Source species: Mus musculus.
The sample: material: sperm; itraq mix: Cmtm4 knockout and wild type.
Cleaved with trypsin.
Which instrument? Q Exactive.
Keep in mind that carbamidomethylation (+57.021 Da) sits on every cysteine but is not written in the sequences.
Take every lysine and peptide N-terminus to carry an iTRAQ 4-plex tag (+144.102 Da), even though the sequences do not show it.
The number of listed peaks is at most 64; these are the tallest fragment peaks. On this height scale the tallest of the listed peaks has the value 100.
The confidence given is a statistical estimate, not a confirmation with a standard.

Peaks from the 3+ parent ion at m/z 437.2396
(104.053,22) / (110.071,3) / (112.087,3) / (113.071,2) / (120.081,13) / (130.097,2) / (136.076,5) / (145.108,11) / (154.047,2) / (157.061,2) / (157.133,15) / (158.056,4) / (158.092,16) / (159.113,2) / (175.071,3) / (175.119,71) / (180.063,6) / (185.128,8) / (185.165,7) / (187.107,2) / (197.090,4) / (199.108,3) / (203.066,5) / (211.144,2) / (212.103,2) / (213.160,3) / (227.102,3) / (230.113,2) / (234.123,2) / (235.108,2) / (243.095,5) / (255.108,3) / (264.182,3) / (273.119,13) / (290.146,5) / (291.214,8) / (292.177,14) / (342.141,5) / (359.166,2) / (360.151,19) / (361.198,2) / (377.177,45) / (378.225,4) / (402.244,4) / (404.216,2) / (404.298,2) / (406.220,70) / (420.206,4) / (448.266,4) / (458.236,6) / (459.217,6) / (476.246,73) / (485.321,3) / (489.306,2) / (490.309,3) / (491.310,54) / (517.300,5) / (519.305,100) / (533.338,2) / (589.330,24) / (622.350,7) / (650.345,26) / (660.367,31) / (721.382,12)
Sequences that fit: {"FNLMAIVSDR": "99%"}
Calculated monoisotopic mass: 1308.6982 Da
Mass error: -0.9 ppm
Share of listed intensity explained: 88%
Source protein: Ubiquitin carboxyl-terminal hydrolase isozyme L5 (Uchl5, Q9WUP7)
Position in protein: 218-227
Species: Mus musculus
Measured neutral mass: 1308.697 Da
Labelled peaks:
  104.053 immonium M
  112.087 immonium R-NH3
  120.081 immonium F
  145.108 intact tag
  157.133 internal AI-CO
  158.092 y1-NH3
  159.113 internal VS-CO
  175.071 internal SD-CO
  175.119 y1
  185.128 internal AI
  185.165 internal IV-CO
  187.107 internal VS
  203.066 internal SD
  213.160 internal IV
  230.113 y4-NH3++
  264.182 a1
  273.119 y2-NH3
  290.146 y2
  292.177 b1
  359.166 y3-H2O
  360.151 y3-NH3
  377.177 y3
  378.225 a2
  406.220 b2
  458.236 y4-H2O
  459.217 y4-NH3
  476.246 y4
  491.310 a3
  519.305 b3
  589.330 y5
  622.350 a4
  650.345 b4
  660.367 y6
  721.382 b5